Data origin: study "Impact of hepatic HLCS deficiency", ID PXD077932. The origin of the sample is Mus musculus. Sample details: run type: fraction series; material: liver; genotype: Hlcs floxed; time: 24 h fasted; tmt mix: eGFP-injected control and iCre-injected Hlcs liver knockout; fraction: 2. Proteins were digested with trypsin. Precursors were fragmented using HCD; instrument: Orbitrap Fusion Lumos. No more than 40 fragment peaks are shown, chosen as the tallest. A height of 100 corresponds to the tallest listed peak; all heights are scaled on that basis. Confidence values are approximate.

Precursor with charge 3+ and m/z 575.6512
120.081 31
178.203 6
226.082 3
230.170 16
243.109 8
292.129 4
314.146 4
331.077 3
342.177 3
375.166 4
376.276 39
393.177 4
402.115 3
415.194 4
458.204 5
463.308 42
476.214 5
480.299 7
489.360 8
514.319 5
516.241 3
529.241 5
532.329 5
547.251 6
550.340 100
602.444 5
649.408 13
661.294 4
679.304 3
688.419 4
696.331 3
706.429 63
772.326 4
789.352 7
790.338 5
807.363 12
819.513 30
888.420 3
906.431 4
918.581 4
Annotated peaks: 550.340 y3, 706.429 y5, 463.308 y2, 376.276 y1, 120.081 imm(F), 819.513 y6, 230.170 cleaved tag, 649.408 y4, 807.363 b8, 243.109 int NQ, 789.352 b8-H2O, 547.251 b6-H2O, 476.214 b5-H2O, 790.338 b8-NH3, 532.329 y3-H2O, 292.129 b3, 314.146 int ANQ, 415.194 int TANQ, 393.177 b4, 918.581 y7, 688.419 y5-H2O, 906.431 b9, 661.294 b7-H2O, 375.166 b4-H2O, 342.177 int NQV, 888.420 b9-H2O, 679.304 b7
Possible sequences:
1. SGFTTANQVLGVSSK(tmt) - 0.99
Modified residues: a TMT 6/10/11-plex tag on K15
Chemical formula: C72[13C]4H126N19[15N]O25
Monoisotopic mass: 1723.9308 Da
Mass error: +0.6 ppm
Matched intensity: 88%
Backbone bonds with an ion: 10 of 14
Source protein: Microsomal triglyceride transfer protein large subunit (Mttp, O08601)
Position in protein: 199-213
Taxon: Mus musculus